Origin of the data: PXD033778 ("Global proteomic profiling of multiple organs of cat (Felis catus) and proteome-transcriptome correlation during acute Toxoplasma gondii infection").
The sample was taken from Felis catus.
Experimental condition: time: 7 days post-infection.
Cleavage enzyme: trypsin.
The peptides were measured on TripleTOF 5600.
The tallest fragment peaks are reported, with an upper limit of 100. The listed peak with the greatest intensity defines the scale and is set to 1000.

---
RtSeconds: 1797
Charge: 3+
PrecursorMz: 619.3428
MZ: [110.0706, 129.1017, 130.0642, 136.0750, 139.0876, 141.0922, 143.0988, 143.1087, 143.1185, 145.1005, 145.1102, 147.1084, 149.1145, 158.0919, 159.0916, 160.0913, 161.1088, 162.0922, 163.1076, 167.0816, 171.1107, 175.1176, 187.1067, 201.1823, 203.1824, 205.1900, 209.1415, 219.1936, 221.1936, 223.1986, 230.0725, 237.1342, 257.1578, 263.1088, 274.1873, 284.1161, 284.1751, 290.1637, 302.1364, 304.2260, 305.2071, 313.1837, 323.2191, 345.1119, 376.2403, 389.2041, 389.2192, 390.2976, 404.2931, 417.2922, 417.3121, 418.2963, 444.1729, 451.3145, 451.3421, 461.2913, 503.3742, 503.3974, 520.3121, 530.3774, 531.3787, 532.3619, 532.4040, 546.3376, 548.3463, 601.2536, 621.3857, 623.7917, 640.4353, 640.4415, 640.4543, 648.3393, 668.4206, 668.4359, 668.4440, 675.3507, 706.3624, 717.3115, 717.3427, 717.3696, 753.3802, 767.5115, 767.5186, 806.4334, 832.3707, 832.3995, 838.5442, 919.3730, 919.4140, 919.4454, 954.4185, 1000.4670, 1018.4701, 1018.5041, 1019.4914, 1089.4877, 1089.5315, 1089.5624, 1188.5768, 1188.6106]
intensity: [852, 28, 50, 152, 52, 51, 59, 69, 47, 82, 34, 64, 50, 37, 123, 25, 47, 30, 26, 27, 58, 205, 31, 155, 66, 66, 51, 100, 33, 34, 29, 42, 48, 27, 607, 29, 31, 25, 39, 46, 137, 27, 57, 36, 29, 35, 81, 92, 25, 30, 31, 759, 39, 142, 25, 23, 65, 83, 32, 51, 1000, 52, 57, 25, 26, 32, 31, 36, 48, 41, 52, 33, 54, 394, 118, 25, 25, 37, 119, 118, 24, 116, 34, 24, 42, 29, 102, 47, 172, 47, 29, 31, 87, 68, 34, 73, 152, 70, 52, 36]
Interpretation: (+304.21)-LLHVAVSDVNDDVR
Probability: 99%
Error: -2.2 ppm | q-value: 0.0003 | Species: Felis catus | Order taken from the database: V9-D11
Annotation: b2 = 531.38, immonium H = 110.07, b1 = 418.30, y2 = 274.19, b3 = 668.44, y1 = 175.12, y8 = 919.41, y10 = 1089.53, y6 = 717.34, b4 = 767.51, b5 = 838.54, a1 = 390.30, y9 = 1018.47, y3 = 389.22, internal VA = 171.11, y11 = 1188.58, y2-NH3 = 257.16, internal VA-CO = 143.12, internal HV = 237.13, y7 = 832.37, a3 = 640.44, internal DVND = 444.17, internal VSD = 302.14, y1-NH3 = 158.09, y5-NH3 = 601.25, y9-H2O = 1000.47, internal VS = 187.11